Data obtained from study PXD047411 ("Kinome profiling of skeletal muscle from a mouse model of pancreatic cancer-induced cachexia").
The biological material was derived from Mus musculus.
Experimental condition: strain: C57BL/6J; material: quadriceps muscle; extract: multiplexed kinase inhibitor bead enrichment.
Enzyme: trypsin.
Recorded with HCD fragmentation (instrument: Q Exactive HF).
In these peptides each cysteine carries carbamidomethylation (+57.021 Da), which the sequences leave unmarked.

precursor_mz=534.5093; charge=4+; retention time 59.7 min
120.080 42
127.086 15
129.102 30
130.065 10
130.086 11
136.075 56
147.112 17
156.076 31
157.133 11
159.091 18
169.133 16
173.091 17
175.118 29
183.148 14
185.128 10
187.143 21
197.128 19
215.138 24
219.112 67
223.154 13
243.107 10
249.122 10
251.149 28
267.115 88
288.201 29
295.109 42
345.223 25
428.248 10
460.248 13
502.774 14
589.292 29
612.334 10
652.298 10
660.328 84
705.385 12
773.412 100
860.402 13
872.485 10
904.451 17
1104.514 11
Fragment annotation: none made
Proposed peptide: no peptide assigned
Measured neutral mass: 2134.008 Da